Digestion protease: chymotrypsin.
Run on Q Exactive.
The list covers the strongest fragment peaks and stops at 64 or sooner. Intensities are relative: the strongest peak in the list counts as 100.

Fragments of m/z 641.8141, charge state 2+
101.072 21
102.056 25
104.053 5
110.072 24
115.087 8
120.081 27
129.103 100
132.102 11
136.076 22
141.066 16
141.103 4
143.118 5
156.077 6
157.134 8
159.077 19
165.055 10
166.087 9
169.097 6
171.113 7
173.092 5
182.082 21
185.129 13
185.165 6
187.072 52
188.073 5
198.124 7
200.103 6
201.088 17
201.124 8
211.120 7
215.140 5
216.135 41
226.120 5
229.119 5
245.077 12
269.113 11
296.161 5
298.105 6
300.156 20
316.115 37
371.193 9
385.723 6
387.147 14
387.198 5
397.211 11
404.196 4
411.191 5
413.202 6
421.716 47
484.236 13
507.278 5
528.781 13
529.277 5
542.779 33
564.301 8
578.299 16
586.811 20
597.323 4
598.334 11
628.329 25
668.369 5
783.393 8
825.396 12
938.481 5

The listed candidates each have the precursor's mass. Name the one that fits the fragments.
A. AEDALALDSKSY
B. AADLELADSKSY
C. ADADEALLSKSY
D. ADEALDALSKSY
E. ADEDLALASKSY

D. The b and y ions that match come to 8 for A, 6 for B, 6 for C, 10 for D and 7 for E.

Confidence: 0.99
Explained peaks: b2+ at 187.072, b3+ at 316.115, imm E at 102.056, imm Y at 136.076, y1+ at 182.082, internal ALD at 300.156, a2+ at 159.077, b4+ at 387.147, y4+ at 484.236, y3+ at 397.211, y2+ at 269.113, internal ALDA at 371.193, y7+ at 783.393, b3-H2O+ at 298.105, y6+ at 668.369, b2+ iso1 at 188.073, y5+ at 597.323